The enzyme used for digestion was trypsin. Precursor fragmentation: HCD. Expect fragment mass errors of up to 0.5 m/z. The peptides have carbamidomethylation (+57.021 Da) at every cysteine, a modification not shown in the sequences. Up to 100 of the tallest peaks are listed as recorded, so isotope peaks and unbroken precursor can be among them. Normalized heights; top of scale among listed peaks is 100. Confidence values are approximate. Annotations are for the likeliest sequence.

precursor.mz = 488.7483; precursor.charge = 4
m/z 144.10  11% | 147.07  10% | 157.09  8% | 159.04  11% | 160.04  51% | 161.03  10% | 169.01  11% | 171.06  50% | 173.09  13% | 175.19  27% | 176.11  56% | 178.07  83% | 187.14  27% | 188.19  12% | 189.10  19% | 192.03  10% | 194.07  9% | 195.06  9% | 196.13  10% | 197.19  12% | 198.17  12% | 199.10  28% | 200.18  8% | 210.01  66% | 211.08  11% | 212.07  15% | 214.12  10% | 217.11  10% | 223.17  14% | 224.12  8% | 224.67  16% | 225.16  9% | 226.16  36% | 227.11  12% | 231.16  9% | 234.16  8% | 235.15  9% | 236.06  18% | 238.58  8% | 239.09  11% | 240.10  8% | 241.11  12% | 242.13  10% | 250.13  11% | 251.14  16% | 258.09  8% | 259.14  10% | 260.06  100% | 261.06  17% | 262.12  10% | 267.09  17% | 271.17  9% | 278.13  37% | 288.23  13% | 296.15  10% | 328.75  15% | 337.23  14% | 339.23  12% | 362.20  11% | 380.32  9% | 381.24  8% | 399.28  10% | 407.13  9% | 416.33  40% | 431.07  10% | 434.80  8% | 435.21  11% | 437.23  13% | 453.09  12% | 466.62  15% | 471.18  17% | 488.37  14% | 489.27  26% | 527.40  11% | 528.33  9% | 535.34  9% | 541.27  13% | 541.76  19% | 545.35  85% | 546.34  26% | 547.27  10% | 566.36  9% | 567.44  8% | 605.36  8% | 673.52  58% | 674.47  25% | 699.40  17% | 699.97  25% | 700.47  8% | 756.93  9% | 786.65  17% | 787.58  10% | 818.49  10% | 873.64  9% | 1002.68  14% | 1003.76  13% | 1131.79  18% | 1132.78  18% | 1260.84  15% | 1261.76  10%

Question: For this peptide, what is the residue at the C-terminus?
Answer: Arginine (R).

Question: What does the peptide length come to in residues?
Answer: 16 amino acid residues.

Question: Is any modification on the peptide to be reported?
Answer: Nope.

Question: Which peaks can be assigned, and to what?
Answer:
mz,ion
175.19,y1 +R
288.23,y2 +L
416.33,y3 +Q
545.35,y4 +E
673.52,y5 +K
786.65,y6 +L
873.64,y7 +S
1002.68,y8 +E
566.36,y9^2+ +E
699.40,y11^2+ +HE
217.11,b2 +ES
157.09,y1-18
399.28,y3-17
199.10,b2-18
296.15,b3-18
189.10,a2
546.34,y4 iso1
674.47,y5 iso1
787.58,y6 iso1

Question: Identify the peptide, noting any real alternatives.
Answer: ESPQLHEEESLKEQLR
Assignment confidence: 0.99

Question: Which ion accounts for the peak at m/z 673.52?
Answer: The peak at m/z 673.52 is assigned to y5, which represents the last 5 residues (KEQLR), charge 1+.